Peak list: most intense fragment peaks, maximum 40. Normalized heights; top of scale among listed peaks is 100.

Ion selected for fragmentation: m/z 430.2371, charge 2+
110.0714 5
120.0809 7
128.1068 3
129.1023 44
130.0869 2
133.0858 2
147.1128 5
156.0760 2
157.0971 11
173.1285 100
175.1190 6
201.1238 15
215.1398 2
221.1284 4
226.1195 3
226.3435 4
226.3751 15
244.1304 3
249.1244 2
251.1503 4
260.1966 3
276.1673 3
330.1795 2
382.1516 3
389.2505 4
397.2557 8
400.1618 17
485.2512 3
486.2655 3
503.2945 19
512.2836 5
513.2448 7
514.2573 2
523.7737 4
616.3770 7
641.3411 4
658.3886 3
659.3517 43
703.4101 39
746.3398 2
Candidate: SIFDHIK
Confidence: firm, 99%
Mods: none | Elemental formula: C40H62N10O11 | Monoisotopic mass: 858.4600 Da | Error: -0.4 ppm | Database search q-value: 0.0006 | Protein match: Bcl-2-associated transcription factor 1 (BCLAF1, Q9NYF8) | Protein positions: 587-593 | Taxon: Homo sapiens | Neutral mass: 858.460 Da | Stretches of unproven order: S1-I2
Fragment assignments: 110.07: imm. H, 120.08: imm. F, 129.10: y1-H2O, 130.09: y1-NH3, 147.11: y1, 173.13: a2, 201.12: b2, 251.15: internal HI, 260.20: y2, 330.18: y5++, 397.26: y3, 400.16: internal FDH, 512.28: y4, 513.24: internal IFDH, 641.34: y5-H2O, 659.35: y5
Apparently also in the isolation window: GVSLNLTR, charge 2, m/z 430.25; its peaks: 157.10: b2, 175.12: y1, 244.13: b3, 276.17: y2, 389.25: y3, 503.29: y4, 616.38: y5, 703.41: y6

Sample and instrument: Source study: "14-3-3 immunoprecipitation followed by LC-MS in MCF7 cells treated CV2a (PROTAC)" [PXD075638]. This sample is of Homo sapiens origin. The sample: strain: MCF7; material: cells; extract: pan-14-3-3 immunoprecipitation. Peptides were generated by digestion with trypsin. Instrument: Orbitrap Exploris 480; fragmentation: HCD.